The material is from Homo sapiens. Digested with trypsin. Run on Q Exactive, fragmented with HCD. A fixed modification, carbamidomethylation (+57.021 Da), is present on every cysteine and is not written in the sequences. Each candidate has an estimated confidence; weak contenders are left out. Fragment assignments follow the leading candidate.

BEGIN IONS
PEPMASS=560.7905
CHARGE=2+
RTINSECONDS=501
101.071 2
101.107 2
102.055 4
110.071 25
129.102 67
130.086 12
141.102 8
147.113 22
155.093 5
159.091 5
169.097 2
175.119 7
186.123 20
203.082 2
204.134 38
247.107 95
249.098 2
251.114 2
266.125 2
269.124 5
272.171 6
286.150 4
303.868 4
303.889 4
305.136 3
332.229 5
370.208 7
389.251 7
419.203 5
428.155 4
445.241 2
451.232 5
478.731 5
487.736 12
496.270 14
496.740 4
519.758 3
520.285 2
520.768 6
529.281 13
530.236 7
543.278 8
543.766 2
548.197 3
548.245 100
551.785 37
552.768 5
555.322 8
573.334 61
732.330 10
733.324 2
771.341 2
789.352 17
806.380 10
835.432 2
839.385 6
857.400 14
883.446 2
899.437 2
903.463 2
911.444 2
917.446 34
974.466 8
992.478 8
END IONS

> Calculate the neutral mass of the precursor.
M = (m/z − 1.00728) × 2 = 1119.566 Da.

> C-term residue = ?
Lysine [K].

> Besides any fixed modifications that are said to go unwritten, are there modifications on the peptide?
Negative.

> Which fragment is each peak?
147.11  y1 +K
204.13  y2 +G
332.23  y3 +K
389.25  y4 +G
573.33  y6 +PS
835.43  y8 +FD
496.27  y9(2+) +R
286.15  b2 +ER
548.25  b4 +FD
732.33  b6 +PS
789.35  b7 +G
917.45  b8 +K
974.47  b9 +G
487.74  b9(2+)
129.10  y1-18
130.09  y1-17
186.12  y2-18
555.32  y6-18
269.12  b2-17
530.24  b4-18
771.34  b7-18
899.44  b8-18
478.73  b9-18(2+)
102.06  a1
551.79  precursor-18(2+)
370.21  internal-PSGK
419.20  internal-RFD
101.11  K immonium

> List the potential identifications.
1. ERFDPSGKGK, firm

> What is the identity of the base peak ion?
Ion: b4. m/z: 548.245. Corresponds to the first 4 residues (ERFD), charge 1+.

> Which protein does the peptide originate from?
Tubulin polymerization-promoting protein (TPPP, O94811), residues 178 to 187.

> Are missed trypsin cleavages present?
The count is 2, after R2 and K8.

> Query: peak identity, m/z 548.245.
m/z 548.245 is assigned as b4, that is, the first 4 residues (ERFD), charge 1+.